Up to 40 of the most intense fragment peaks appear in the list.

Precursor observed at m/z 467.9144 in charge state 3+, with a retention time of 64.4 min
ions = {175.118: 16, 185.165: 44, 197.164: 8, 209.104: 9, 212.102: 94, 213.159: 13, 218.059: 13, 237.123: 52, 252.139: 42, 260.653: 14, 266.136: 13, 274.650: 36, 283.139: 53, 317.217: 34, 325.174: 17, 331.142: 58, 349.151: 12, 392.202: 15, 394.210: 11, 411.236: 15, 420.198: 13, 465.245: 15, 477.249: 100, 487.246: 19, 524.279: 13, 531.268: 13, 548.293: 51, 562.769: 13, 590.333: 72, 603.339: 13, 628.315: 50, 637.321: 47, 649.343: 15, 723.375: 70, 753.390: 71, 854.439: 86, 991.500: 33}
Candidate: KPNAHTYIC[Carbamidomethyl]GLK (very strong, 99%)
Formula: C62H100N18O17S | Monoisotopic mass: 1400.7235 Da | Explained intensity: 74% | Bond coverage: 8 of 11 | Order not fixed by the main ion series: P2-A4, G10-L11
Labelled peaks: 317.217 is y3; 477.249 is y4; 590.333 is y5; 753.390 is y6; 854.439 is y7; 991.500 is y8; 637.321 is y11²⁺; 411.236 is b4; 548.293 is b5; 274.650 is b5²⁺; 649.343 is b6; 325.174 is b6²⁺; 628.315 is b11²⁺; 487.246 is y8-H2O²⁺; 394.210 is b4-NH3; 531.268 is b5-NH3; 266.136 is b5-NH3²⁺; 562.769 is b10-H2O²⁺; 209.104 is internal AH; 212.102 is internal PN; 218.059 is internal C[Carbamidomethyl]G; 283.139 is internal PNA; 331.142 is internal IC[Carbamidomethyl]G; 420.198 is internal PNAH

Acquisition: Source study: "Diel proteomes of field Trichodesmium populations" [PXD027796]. The sample: organism: Trichodesmium; material: colonies of mixed morphology; setting: open ocean surface, subtropical Atlantic; extract: SDS protein extract, tryptic digest. The sample was digested using trypsin. Source instrument: Q Exactive HF.